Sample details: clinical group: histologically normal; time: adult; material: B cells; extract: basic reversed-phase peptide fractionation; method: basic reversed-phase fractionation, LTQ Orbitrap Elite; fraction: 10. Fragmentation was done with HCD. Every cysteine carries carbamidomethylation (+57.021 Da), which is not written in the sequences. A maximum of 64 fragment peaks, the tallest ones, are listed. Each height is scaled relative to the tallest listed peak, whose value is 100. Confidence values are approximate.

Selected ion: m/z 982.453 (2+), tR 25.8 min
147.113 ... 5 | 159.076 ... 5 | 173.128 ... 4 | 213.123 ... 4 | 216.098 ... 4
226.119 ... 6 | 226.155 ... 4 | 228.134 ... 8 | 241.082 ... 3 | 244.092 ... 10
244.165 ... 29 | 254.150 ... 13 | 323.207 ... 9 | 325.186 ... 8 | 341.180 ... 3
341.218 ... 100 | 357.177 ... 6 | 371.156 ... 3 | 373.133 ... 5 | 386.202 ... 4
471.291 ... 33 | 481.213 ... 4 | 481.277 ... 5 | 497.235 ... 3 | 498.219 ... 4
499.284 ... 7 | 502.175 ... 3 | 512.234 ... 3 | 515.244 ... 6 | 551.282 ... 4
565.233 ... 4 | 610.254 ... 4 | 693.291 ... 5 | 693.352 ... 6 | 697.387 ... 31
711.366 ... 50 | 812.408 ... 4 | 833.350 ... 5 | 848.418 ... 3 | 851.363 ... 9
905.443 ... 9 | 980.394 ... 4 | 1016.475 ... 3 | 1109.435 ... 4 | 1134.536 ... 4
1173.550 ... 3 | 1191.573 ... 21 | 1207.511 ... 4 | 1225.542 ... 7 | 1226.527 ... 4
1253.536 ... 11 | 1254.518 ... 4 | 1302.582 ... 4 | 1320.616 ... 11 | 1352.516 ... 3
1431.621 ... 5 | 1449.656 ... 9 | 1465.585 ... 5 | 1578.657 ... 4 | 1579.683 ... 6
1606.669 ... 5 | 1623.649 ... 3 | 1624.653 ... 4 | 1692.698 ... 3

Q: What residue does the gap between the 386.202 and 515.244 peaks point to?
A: The separation is 129.042, consistent with glutamate (E) at residue mass 129.043.

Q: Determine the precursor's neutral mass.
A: Multiplying (m/z − 1.00728) by 2 gives a neutral mass of 1962.891 Da.

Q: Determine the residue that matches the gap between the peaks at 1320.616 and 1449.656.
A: Between the peaks lies a gap of 129.040, matching glutamate (E), for which the residue mass is 129.043.

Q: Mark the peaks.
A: 147.113 = y1; 159.076 = b2; 216.098 = NE-CO internal; 226.155 = y2-H2O; 228.134 = LN internal; 244.092 = NE internal; 244.165 = y2; 254.150 = b3-H2O; 323.207 = y3-H2O; 341.218 = y3; 357.177 = LNE internal; 371.156 = PDGT internal; 373.133 = NEE internal; 386.202 = b4; 481.277 = y5-H2O; 497.235 = b5-H2O; 498.219 = b5-NH3; 499.284 = y5; 502.175 = NEEE internal; 515.244 = b5; 693.352 = y7-H2O; 711.366 = y7; 848.418 = y8; 905.443 = y9; 1016.475 = y10-NH3; 1191.573 = y12; 1225.542 = a12; 1253.536 = b12; 1320.616 = y13; 1449.656 = y14; 1606.669 = b16-NH3

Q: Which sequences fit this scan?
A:
1) ASLNEEEGTQGHPDGTPPK [99%]

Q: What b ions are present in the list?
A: b2, b4, b5 and b12.

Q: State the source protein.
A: Pro-interleukin-16 (IL16, Q14005), residues 742 to 760.

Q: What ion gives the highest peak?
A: The peak at m/z 341.218 belongs to y3, i.e. the last 3 residues (PPK), charge 1+.